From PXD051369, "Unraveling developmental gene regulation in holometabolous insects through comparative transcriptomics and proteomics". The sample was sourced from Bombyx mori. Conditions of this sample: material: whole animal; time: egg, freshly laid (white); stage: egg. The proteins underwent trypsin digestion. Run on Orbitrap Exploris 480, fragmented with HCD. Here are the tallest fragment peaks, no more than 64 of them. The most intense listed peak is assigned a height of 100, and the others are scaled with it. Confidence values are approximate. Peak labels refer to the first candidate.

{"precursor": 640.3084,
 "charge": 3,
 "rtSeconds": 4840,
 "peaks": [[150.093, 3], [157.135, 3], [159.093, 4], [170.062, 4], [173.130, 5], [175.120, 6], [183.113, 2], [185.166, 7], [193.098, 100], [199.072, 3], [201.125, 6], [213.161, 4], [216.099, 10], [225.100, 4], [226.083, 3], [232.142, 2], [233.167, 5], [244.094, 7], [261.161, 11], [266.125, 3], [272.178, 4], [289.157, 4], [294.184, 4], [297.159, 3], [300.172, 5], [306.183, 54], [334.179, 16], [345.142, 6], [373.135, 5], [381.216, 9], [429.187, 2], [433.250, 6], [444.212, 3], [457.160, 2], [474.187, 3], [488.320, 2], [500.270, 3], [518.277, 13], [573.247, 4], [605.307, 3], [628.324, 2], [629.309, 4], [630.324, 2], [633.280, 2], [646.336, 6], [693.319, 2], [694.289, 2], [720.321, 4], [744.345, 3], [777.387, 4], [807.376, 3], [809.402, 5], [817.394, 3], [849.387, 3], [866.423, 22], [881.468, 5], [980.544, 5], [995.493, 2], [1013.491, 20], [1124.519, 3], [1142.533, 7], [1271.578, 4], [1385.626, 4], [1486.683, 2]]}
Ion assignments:
- internal VT-CO, 173.130
- internal VT-H2O, 183.113
- internal LV-CO, 185.166
- a1, 193.098
- internal VT, 201.125
- internal LV, 213.161
- internal TN, 216.099
- internal HS, 225.100
- internal NE-H2O, 226.083
- internal NE, 244.094
- internal QH, 266.125
- y2, 294.184
- a2, 306.183
- b2, 334.179
- internal TNE, 345.142
- internal NEE, 373.135
- y3, 381.216
- b3, 433.250
- internal VTNE, 444.212
- internal TNEE, 474.187
- y4-H2O, 500.270
- y4, 518.277
- y5-H2O, 628.324
- y5-NH3, 629.309
- b5-H2O, 630.324
- y5, 646.336
- y11^2, 693.319
- b6, 777.387
- y6, 809.402
- y7, 866.423
- y8, 1013.491
- y9-H2O, 1124.519
- y9, 1142.533
- y10, 1271.578
- y11, 1385.626
- y12, 1486.683
Match: [Carbamidomethyl]-YLVTNEEFGYQHSFK - more likely than not
Observed mass: 1917.903 Da